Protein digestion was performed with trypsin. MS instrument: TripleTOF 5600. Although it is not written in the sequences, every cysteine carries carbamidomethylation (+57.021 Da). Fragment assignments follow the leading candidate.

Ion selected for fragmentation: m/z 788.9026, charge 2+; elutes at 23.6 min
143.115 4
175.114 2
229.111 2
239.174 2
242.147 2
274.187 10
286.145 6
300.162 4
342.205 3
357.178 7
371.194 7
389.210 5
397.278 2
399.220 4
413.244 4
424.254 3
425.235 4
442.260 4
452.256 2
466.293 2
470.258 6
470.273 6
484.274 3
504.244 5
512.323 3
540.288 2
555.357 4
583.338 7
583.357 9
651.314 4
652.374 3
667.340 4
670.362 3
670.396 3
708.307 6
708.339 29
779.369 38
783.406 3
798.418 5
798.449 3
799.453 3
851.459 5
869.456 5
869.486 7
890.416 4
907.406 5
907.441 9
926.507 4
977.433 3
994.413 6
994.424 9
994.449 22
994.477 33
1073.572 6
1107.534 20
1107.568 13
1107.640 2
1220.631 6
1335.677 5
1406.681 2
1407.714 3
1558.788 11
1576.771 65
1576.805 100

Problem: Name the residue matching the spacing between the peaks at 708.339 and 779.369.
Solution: Gap of 71.030 observed, consistent with residue mass 71.037 for alanine (A).

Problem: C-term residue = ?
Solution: Residue: arginine (R).

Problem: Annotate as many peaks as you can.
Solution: 175.114 is y1 +R | 274.187 is y2 +V | 389.210 is y3 +D | 504.244 is y4 +D | 651.314 is y5 +F | 708.339 is y6 +G | 779.369 is y7 +A | 907.441 is y8 +Q | 994.449 is y9 +S | 1107.534 is y10 +L | 1220.631 is y11 +L | 1335.677 is y12 +D | 1406.681 is y13 +A | 242.147 is b3 +AVA | 357.178 is b4 +D | 470.258 is b5 +L | 583.338 is b6 +L | 670.362 is b7 +S | 798.449 is b8 +Q | 869.486 is b9 +A | 926.507 is b10 +G | 1073.572 is b11 +F | 371.194 is y3-H2O | 890.416 is y8-NH3 | 977.433 is y9-NH3 | 452.256 is b5-H2O | 652.374 is b7-H2O | 851.459 is b9-H2O | 143.115 is a2 | 442.260 is a5 | 555.357 is a6 | 1576.805 is prec | 286.145 is internal VAD | 342.205 is internal DLL | 399.220 is internal VADL | 413.244 is internal ADLL | 799.453 is b8 M+1

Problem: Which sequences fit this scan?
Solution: {"AVADLLSQAGFDDVR": "99%"}

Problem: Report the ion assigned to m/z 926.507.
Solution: m/z 926.507 is identified as b10, representing the first 10 residues (AVADLLSQAG), charge 1+.

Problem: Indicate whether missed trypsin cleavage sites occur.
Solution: No missed sites.